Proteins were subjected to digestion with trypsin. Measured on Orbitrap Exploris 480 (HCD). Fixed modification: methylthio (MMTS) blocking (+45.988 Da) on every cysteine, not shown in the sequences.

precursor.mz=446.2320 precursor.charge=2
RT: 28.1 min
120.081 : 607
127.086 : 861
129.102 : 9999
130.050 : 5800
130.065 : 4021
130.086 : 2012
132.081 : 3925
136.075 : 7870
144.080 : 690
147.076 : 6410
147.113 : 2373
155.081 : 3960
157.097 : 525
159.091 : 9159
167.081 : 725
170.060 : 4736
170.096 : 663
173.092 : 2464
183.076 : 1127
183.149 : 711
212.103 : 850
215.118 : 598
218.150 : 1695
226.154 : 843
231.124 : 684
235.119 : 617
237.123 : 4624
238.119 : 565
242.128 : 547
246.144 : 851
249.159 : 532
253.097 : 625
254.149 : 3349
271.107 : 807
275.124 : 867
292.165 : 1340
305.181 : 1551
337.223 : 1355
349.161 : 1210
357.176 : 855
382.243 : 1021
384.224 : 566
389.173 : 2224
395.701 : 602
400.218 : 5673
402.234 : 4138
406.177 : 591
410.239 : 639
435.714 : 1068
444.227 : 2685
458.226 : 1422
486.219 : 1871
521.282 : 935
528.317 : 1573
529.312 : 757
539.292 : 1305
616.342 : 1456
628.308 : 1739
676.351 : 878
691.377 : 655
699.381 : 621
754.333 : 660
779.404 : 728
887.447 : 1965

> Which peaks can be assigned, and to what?
mz,ion
130.050,y1-NH3+
136.075,Imm-Y
147.076,y1+
173.092,a2+
183.076,b2-H2O+
246.144,y2+
254.149,internal PGV
382.243,internal KPGV
400.218,y4+
528.317,y5+
628.308,b6-H2O+
691.377,y6+

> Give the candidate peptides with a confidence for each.
EAYKPGVQ, very strong, 98%

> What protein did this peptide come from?
Uncharacterized protein (AXG93_3052s1140, A0A176WJ33), residues 199 to 206.

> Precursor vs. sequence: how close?
Theoretical m/z 446.2322; mass error -0.4 ppm.